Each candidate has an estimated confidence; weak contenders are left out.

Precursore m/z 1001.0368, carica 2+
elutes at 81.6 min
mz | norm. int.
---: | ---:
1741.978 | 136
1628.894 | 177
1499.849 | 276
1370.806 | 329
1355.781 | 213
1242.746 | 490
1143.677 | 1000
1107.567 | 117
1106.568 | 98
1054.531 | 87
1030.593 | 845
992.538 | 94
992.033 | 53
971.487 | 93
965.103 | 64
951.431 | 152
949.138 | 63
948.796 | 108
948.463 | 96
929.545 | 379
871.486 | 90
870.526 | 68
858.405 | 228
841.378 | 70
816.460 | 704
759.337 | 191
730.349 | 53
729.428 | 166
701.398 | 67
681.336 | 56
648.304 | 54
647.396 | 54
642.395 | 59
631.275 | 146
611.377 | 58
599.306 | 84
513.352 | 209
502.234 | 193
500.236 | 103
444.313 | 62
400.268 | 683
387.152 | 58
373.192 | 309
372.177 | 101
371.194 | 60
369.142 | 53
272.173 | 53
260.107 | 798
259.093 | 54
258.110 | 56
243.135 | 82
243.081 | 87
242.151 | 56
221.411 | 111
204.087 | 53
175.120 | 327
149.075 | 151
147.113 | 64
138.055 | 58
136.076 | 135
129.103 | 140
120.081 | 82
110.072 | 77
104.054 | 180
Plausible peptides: {"MQLEEQVLTISSEIPKR": "99%"}
Error: -1.1 ppm; Intensity explained: 79%; Precursor neutral mass: 2000.059 Da
Ion assignments: Imm-M at 104.054, y1 at 175.120, internal QL at 242.151, b2-NH3 at 243.081, internal LE at 243.135, internal EQ at 258.110, internal EE at 259.093, b2 at 260.107, internal EEQ-H2O at 369.142, internal QLE at 371.194, internal LEE at 372.177, b3 at 373.192, internal EEQ at 387.152, y3 at 400.268, internal QLEE at 500.236, b4 at 502.234, y4 at 513.352, b5 at 631.275, y5 at 642.395, y6 at 729.428, b6 at 759.337, y7 at 816.460, b7-NH3 at 841.378, b7 at 858.405, y15++ at 871.486, y8 at 929.545, b8 at 971.487, precursor-H2O++ at 992.033, precursor-H2O++ isotope at 992.538, y9 at 1030.593, b9-H2O at 1054.531, y10 at 1143.677, y11 at 1242.746, y12 at 1370.806, y13 at 1499.849, y14 at 1628.894, y15 at 1741.978

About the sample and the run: Material from Homo sapiens was analysed. Sample conditions: material: bladder tissue; method: LC-MS/MS, Q Exactive HF. Digested with trypsin. Ion dissociation was performed by HCD.